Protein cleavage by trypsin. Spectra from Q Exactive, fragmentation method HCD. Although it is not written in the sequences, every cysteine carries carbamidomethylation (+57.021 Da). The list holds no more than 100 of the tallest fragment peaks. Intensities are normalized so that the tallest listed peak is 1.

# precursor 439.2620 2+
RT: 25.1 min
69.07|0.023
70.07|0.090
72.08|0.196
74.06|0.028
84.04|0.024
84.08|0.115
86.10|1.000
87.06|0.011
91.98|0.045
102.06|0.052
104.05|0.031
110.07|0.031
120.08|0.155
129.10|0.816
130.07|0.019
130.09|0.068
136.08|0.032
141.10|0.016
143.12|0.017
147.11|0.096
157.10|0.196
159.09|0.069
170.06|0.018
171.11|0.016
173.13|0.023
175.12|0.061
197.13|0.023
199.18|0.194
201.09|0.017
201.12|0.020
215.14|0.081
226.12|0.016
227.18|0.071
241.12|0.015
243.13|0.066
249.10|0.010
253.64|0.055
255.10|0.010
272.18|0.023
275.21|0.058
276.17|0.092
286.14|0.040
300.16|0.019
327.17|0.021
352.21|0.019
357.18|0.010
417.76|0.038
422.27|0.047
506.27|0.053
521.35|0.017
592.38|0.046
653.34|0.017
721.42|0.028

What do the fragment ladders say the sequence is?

The precursor at m/z 439.2620 with charge 2+ has a neutral mass of 876.509 Da.

y ladder as read from the C-terminus, with water plus a proton (19.018) as the base:
y1 147.11: +128.09 = K
y2 275.21: +128.10 = K
y3 422.27: +147.06 = F
y4 521.35: +99.08 = V
y5 592.38: +71.03 = A
y6 721.42: +129.04 = E
What is left from the last y ion to MH+: 156.10 = possibly R, or G + V (order not shown)

Series: b; read from: N-terminus; start: a proton (1.007):
b? 157.10: +156.09 = possibly R, or G + V (order not shown)
b? 286.14: +129.04 = E
b? 357.18: +71.04 = A

The steps fix [156.09 Da]EAVFKK, where a mass stands for residues that they leave open.

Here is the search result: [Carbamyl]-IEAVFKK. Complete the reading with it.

[Carbamyl]-I accounts for the 156.09 gap (calc. 156.090).
The whole peptide comes to 876.507 Da, against 876.509 measured.

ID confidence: probable
What each peak is: 86.10: imm(L/I), 129.10: a1, 72.08: imm(V), 157.10: b1, 120.08: imm(F), 84.08: imm(K-17), 147.11: y1, 276.17: FK internal, 130.09: y1-17, 275.21: y2, 102.06: imm(E), 422.27: y3, 592.38: y5, 286.14: b2, 721.42: y6, 84.04: imm(E-18), 352.21: y6-18^2+, 300.16: EAV internal, 143.12: AV-28 internal, 201.09: EA internal, 521.35: y4, 171.11: AV internal, 357.18: b3